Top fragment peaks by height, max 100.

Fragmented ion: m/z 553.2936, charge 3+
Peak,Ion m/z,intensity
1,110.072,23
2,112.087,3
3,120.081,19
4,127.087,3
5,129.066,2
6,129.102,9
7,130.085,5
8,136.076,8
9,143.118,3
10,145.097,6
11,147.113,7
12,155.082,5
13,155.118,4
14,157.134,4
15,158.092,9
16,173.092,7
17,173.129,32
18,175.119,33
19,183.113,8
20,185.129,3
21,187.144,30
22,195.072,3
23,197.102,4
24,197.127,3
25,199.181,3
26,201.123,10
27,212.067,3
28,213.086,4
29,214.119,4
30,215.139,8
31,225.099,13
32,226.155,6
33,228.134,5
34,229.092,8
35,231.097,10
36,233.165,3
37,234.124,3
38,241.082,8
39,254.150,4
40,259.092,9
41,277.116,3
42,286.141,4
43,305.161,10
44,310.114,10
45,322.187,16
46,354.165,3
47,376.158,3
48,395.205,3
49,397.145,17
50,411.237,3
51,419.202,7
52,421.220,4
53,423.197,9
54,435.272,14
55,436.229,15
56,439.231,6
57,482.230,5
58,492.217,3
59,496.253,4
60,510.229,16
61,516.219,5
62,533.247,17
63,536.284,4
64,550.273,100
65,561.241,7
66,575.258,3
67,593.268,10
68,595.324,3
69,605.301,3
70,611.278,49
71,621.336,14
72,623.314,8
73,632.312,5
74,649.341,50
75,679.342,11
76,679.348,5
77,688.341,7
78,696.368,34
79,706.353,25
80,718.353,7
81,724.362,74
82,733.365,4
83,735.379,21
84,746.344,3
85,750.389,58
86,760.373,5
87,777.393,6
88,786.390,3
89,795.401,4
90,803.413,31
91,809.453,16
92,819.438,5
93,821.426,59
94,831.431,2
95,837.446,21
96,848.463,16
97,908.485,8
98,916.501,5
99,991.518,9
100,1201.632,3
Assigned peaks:
imm H 110.072
imm R-NH3 112.087
imm F 120.081
internal-AT-CO 145.097
internal-AT-H2O 155.082
internal-IA-CO 157.134
y1-NH3 158.092
internal-AT 173.092
internal-LS-CO 173.129
y1 175.119
internal-LS-H2O 183.113
internal-IA 185.129
a2 187.144
internal-SH-CO 197.102
b2-H2O 197.127
internal-LS 201.123
internal-VN 214.119
b2 215.139
internal-SH 225.099
internal-NN 229.092
internal-GDL 286.141
y2-NH3 305.161
internal-HGD 310.114
y2 322.187
internal-LSHG 395.205
internal-SHGD 397.145
a4 411.237
y3-NH3 419.202
b4-H2O 421.220
internal-HGDL 423.197
y3 436.229
b4 439.231
b5 496.253
y4-NH3 533.247
y4 550.273
b6-H2O 593.268
b6 611.278
y5-NH3 632.312
y5 649.341
a7 696.368
b7-H2O 706.353
b7 724.362
y6-NH3 733.365
y6 750.389
y7-H2O 803.413
a8 809.453
b8-H2O 819.438
y7 821.426
b8 837.446
b9 908.485
y8-H2O 916.501
b10-H2O 991.518
y11-H2O 1201.632
Best hit: TLSHGDLIATVNNFR (99%)
Mods: none
Calculated monoisotopic mass: 1656.8584 Da
Matched intensity: 76%
Bonds covered: 12 of 14
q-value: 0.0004
Observed mass: 1656.859 Da

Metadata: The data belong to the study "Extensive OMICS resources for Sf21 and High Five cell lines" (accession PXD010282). Species listed for the study: Spodoptera frugiperda and Trichoplusia ni. The sample: strain: Sf21; material: cells; extract: tryptic peptides, high pH reversed-phase prefractionated; method: MaxQuant Andromeda peak list, HCD FTMS. Enzyme used for proteolysis: trypsin. The peak lists were processed by MaxQuant, which moves fragments of known charge to their 1+ m/z.